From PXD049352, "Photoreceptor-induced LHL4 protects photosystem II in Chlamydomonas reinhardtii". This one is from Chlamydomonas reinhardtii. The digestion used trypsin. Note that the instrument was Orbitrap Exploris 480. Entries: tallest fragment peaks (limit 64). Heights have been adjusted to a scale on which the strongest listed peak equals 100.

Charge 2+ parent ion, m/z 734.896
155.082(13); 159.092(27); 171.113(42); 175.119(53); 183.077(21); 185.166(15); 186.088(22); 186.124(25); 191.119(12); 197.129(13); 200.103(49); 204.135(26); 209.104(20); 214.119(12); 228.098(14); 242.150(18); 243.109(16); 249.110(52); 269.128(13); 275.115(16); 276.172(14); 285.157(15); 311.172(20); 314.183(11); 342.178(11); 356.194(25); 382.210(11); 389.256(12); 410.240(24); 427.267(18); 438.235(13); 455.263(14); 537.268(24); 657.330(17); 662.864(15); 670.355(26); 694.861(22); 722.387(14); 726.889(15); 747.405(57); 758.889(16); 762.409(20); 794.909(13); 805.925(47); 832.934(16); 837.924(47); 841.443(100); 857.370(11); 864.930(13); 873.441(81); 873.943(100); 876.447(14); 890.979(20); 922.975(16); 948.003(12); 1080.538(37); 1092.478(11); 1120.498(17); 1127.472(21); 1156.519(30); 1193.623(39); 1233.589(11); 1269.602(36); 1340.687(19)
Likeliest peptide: KFLGFEPITW[+31.9898]AK
Conf.: 0.85
Modifications: dioxidation on W10
Formula: C72H105N15O18
Explained intensity: 16%
Cleavages seen: 6 of 11
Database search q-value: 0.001
Measured neutral mass: 1467.777 Da
Assignments: y4+ at 537.268; y6+ at 747.405; y7+ at 876.447; y9+ at 1080.538; y10+ at 1193.623; y11+ at 1340.687; b2+ at 276.172; b3+ at 389.256; b6+ at 722.387; imm W at 159.092